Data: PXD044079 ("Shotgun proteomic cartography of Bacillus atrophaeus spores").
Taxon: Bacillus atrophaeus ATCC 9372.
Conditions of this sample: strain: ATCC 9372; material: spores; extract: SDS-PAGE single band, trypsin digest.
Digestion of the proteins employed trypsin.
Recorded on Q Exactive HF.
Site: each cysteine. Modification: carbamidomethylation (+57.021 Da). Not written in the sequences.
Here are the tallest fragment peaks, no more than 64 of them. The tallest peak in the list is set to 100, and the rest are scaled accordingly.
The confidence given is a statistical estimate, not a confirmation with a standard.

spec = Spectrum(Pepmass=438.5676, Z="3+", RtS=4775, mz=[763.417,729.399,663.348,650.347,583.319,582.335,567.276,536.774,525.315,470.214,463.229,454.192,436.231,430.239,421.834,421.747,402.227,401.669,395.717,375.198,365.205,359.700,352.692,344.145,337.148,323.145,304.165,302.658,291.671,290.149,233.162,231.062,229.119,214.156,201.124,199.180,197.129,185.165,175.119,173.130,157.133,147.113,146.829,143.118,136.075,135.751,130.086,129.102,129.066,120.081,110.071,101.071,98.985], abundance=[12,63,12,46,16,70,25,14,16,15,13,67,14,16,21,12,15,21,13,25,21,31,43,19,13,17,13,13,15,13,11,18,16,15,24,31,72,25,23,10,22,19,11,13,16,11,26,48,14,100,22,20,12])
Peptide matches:
* QLDDIFGHQIK: confident, 99%
Elemental formula: C59H92N16O18
Theoretical neutral mass: 1312.6776 Da
Mass error: +2.6 ppm
Intensity explained: 48%
Cleavages seen: 6 of 10
Species: Bacillus atrophaeus
Order not shown by the fragments: Q1-L2, H8-I10
Peak labels:
- y(1), 147.113
- y(4), 525.315
- y(5), 582.335
- y(5)^2, 291.671
- y(6), 729.399
- y(6)^2, 365.205
- y(7)^2, 421.747
- y(9)^2, 536.774
- y(1)-18, 129.102
- y(1)-17, 130.086
- b(4)-18, 454.192
- b(5)-18, 567.276
- a(1), 101.071
- a(2), 214.156
- internal-GHQ, 323.145
- internal-LDD, 344.145
- internal-GHQI, 436.231
- internal-FGHQ, 470.214
- imm. H, 110.071
- imm. F, 120.081